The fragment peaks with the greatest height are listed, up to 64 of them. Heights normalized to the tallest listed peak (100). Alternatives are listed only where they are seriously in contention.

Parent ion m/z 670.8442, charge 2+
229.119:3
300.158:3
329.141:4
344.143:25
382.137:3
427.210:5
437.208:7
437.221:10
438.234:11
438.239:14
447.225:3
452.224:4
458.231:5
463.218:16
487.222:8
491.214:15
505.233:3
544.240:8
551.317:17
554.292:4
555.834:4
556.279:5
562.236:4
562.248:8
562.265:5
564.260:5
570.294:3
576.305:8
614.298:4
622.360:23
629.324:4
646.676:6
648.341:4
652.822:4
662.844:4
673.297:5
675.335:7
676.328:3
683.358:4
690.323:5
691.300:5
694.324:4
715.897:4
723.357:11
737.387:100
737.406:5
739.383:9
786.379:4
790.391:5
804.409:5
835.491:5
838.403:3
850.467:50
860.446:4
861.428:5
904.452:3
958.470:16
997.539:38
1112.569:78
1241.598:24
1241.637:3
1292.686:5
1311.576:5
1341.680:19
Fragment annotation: b(2) (229.12), internal IDA (300.16), b(3) (344.14), y(3) (438.23), internal FIDA (447.23), a(4) (463.22), b(4) (491.21), internal EDFI (505.23), y(4) (551.32), y(5) (622.36), y(6) (737.39), y(7) (850.47), y(8) (997.54), y(9) (1112.57), y(10) (1241.60)
Proposed peptide: VEDFIDALYQK
Confidence: 99%
Modified residues: none
Molecular formula: C62H93N13O20
Cleavages seen: 8 of 10
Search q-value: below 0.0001

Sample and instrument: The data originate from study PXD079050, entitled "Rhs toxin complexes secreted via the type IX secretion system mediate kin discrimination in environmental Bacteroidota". The sample is from Chryseobacterium nematophagum. Sample details: material: culture supernatant (secreted proteins); time: overnight culture; extract: TCA precipitation. Proteins were digested with trypsin. Note that the instrument was timsTOF HT.